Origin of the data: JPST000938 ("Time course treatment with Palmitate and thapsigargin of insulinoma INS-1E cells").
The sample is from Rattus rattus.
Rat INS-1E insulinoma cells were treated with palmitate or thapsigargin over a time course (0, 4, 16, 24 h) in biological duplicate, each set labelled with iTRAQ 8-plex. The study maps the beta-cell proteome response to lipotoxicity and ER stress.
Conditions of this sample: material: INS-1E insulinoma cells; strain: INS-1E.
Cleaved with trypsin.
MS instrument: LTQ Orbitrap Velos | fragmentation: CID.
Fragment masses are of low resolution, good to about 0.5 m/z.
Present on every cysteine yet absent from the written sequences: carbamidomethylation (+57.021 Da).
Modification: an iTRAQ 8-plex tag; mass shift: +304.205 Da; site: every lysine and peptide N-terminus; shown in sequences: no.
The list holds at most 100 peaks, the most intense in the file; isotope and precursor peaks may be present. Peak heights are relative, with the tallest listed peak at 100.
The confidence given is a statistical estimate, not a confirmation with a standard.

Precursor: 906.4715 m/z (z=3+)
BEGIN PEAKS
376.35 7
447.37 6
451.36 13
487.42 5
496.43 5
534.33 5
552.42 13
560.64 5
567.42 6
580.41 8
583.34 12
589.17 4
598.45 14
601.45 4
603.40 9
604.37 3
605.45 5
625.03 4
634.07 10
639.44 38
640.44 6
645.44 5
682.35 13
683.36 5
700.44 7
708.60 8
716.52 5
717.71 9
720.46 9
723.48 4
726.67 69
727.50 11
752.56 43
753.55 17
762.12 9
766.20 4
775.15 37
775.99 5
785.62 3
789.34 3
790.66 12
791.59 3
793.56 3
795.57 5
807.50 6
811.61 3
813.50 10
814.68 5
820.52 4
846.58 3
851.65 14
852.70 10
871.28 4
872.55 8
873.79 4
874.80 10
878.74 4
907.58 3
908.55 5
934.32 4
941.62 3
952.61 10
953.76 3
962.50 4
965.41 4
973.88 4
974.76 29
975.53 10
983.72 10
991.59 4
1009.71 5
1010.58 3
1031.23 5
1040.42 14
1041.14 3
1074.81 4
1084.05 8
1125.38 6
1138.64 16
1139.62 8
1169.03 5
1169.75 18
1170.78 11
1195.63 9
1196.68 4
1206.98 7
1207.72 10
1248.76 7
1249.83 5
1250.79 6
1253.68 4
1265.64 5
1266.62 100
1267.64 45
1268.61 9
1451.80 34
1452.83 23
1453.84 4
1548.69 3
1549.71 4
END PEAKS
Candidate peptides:
  AASADSTTEGAPTD(-h2o)GFTVLSTK (prob. 35%)
  AASADSTTEGAPT(-h2o)DGFTVLSTK (prob. 35%)
  AASADSTTEGAPTDGFT(-h2o)VLSTK (prob. 15%)
The site of the modification is ambiguous.
Peak annotations (top candidate): 1266.62 is b11, 726.67 is y11(2+), 1267.64 is b11 iso1, 752.56 is y4, 639.44 is y3, 1451.80 is y11, 974.76 is b18-H2O(2+), 1452.83 is y11 iso1, 753.55 is y4 iso1, 1138.64 is b9, 851.65 is y5, 598.45 is b10(2+), 1040.42 is b19(2+), 682.35 is b12(2+), 451.36 is y1, 552.42 is y2, 790.66 is y13(2+), 634.07 is b11(2+), 952.61 is y6, 983.72 is b18(2+), 1195.63 is b10, 720.46 is b5, 762.12 is y12(2+), 1139.62 is b9 iso1, 376.35 is b1, 447.37 is b2, 807.50 is b6, 640.44 is y3 iso1, 908.55 is b7, 605.45 is b4, 534.33 is b3, 1196.68 is b10 iso1, 1253.68 is y9, 953.76 is y6 iso1